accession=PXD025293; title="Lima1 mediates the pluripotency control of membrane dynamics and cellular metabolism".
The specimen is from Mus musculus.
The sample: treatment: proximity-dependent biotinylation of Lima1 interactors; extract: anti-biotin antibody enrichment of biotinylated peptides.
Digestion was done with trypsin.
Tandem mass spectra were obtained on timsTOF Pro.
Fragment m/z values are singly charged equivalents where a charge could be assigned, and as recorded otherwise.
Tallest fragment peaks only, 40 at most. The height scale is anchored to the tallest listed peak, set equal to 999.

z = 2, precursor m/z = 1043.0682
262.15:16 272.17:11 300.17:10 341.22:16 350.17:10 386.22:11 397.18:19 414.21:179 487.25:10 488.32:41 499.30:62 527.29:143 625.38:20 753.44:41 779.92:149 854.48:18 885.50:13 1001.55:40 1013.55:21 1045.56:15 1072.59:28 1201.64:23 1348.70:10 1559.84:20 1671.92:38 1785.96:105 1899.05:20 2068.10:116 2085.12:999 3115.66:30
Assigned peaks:
* 262.15 = y2 +SR
* 488.32 = y4 +LL
* 625.38 = y5 +H
* 753.44 = y6 +Q
* 854.48 = y7 +T
* 1001.55 = y8 +F
* 1072.59 = y9 +A
* 1201.64 = y10 +E
* 1348.70 = y11 +F
* 779.92 = y13^2 +PL
* 1671.92 = y14 +L
* 1785.96 = y15 +N
* 1899.05 = y16 +L
* 300.17 = b2 +WL
* 414.21 = b3 +N
* 527.29 = b4 +L
* 1013.55 = b8
* 397.18 = b3-NH3
* 272.17 = a2
* 386.22 = a3
* 499.30 = a4
* 2085.12 = prec
* 341.22 = internal LNL
* 487.25 = internal PLFE
Peptide matches:
  WLNLPLFEAFTQHLLSR (0.99)
PTMs: none
Molecular formula: C100H149N25O24
Theoretical neutral mass: 2084.1207 Da
Share of listed intensity explained: 91%
Source protein: FAST kinase domain-containing protein 4 (Tbrg4, Q91YM4)
Species: Mus musculus
Residues the ladder does not order: P5-L6, S16-R17